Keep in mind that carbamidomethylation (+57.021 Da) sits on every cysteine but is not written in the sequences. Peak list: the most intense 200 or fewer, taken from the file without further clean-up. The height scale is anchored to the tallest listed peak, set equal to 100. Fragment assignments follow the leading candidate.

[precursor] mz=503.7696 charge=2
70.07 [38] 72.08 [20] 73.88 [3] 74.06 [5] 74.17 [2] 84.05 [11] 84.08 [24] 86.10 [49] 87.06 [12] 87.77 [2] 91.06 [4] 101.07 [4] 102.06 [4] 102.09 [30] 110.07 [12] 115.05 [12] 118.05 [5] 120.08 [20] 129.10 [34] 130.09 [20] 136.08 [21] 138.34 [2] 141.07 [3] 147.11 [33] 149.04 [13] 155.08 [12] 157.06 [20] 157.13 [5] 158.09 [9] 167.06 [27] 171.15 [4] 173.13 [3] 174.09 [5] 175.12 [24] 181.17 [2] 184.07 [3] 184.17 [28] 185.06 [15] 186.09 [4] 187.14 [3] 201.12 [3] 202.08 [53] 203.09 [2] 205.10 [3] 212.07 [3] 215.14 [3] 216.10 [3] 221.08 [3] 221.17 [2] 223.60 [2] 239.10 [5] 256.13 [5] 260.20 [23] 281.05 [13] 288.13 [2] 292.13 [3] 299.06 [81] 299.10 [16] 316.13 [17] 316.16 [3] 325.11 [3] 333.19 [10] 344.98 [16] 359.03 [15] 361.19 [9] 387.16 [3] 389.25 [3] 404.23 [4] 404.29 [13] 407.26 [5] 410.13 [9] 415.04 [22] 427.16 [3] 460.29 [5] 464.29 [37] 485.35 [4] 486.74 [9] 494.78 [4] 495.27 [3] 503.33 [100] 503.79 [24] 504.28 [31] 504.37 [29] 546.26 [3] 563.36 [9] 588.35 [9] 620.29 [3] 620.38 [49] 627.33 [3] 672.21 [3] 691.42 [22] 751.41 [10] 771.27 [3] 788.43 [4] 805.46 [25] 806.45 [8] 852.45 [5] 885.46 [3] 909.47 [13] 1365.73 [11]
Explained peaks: b_2 = 202.08, y_6 = 620.38, L/I immonium = 86.10, y_4 = 464.29, y_1-H2O = 129.10, y_1 = 147.11, y_8 = 805.46, K-NH3 immonium = 84.08, y_2 = 260.20, y_7 = 691.42, F immonium = 120.08, V immonium = 72.08, y_1-NH3 = 130.09, b_3 = 316.13, b_3-NH3 = 299.10, b_2-NH3 = 185.06, N immonium = 87.06, int GVGF = 361.19, y_5 = 563.36, y_3 = 407.26, a_2 = 174.09, y_8-NH3 = 788.43, b_2-H2O = 184.07, b_5-NH3 = 427.16, b_4 = 387.16, a_3 = 288.13, b_2 13C = 203.09
Interpretation: SNNAGVGFIK
Confidence in the match: 99%
Not ruled out: none close
Formula: C44H71N13O14
Theoretical neutral mass: 1005.5243 Da
Precursor mass error: +0.3 ppm
Explained intensity: 38%
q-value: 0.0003
Neutral mass: 1005.525 Da

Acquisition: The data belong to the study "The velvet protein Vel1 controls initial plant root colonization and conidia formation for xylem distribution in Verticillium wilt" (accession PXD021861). Biological source: Verticillium dahliae JR2. Recorded for this sample: strain: JR2; material: mycelium; medium: potato dextrose medium; time: 72 h growth; extract: GFP-Trap affinity pull-down. The proteins were cleaved with trypsin. Acquisition was done on Q Exactive HF. Where isotope peaks gave a fragment's charge, it was converted to its singly charged m/z.